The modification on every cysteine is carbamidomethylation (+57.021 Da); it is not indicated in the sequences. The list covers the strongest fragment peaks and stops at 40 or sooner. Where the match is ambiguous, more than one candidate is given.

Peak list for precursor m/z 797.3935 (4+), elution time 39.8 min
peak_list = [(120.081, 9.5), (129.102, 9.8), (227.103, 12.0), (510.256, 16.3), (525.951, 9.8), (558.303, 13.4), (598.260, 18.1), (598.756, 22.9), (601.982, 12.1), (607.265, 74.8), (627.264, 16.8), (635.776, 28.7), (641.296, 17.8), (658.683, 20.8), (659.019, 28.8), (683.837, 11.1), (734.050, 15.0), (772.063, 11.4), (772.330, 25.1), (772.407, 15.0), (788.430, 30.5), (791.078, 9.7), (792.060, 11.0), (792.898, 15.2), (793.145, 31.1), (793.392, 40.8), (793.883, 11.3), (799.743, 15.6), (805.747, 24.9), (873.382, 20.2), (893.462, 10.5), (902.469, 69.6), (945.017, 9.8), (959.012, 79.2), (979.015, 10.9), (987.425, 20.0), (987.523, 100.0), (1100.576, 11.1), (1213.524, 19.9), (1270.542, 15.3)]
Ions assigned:
m/z 987.52: b19++
m/z 959.01: b18++
m/z 607.27: y10++
m/z 902.47: b17++
m/z 793.39: precursor-H2O++++ 13C2
m/z 793.15: precursor-H2O++++ 13C
m/z 788.43: b15++
m/z 659.02: b19+++ 13C
m/z 635.78: y11++
m/z 772.33: y6
m/z 805.75: b23+++
m/z 598.76: y10-NH3++
m/z 658.68: b19+++
m/z 873.38: y7
m/z 987.43: y8
m/z 1213.52: y10
m/z 598.26: y10-H2O++
m/z 641.30: y5
m/z 627.26: y11-NH3++
m/z 510.26: y4
m/z 1270.54: y11
m/z 792.90: precursor-H2O++++
m/z 734.05: b21+++
m/z 558.30: b16+++
m/z 601.98: b17+++
m/z 227.10: internal PE
m/z 772.06: b22+++
m/z 1100.58: b21++
m/z 979.02: b19-NH3++
m/z 893.46: b17-H2O++
m/z 525.95: b15+++
m/z 129.10: y1-H2O
m/z 120.08: immonium F
Candidates: {"ENLGPKPTIFGHRGAPMLGPENTMMSFEK": "90%"}
Mods: none | Monoisotopic mass: 3185.5460 Da | Share of listed intensity explained: 91% | Bonds covered: 10 of 28 | Precursor neutral mass: 3185.545 Da | Order taken from the database: E1-A15, P20-E21, S26-K29

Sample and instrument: Sample conditions: run type: standard. Fragmentation by HCD. Origin: chemical peptide synthesis.